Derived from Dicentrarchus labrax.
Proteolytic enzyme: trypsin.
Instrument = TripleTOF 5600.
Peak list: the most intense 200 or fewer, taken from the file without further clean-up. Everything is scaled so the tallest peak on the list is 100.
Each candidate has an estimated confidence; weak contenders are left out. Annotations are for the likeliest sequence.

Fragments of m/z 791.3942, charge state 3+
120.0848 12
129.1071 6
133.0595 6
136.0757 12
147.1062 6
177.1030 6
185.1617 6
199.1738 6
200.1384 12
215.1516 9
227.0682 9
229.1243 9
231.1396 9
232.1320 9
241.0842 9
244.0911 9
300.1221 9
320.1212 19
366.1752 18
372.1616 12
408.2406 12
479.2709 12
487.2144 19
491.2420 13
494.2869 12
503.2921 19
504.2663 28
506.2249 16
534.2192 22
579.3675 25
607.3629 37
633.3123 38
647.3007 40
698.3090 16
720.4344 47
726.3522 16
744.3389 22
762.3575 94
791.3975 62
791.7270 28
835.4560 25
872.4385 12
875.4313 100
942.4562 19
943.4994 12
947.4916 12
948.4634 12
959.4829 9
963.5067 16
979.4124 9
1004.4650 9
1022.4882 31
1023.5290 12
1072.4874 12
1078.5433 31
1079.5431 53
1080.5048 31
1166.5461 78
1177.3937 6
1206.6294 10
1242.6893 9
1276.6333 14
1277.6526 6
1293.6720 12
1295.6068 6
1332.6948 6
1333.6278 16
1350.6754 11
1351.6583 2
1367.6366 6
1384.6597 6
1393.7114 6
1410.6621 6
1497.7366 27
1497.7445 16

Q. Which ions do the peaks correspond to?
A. 875.4313 is y7, 762.3575 is y6, 1166.5461 is y10, 791.3975 is parent^3, 1079.5431 is y9, 720.4344 is b6, 633.3123 is y5, 607.3629 is b5, 1022.4882 is y8, 1078.5433 is b9, 504.2663 is y4, 791.7270 is parent^3 M+1, 1497.7366 is b13, 835.4560 is b7, 579.3675 is a5, 744.3389 is y6-H2O, 1333.6278 is b12-NH3, 1276.6333 is b11-NH3, 200.1384 is b2, 1293.6720 is b11, 1350.6754 is b12, 1206.6294 is b10, 244.0911 is DQ internal, 1004.4650 is y17-H2O^2

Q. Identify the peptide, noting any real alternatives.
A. KAFFIIDQDQSGFIEEDELK
Confidence: 99%
Other possibilities: n/a

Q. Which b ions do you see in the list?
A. b2, b5, b6, b7, b9, b10, b11, b12 and b13.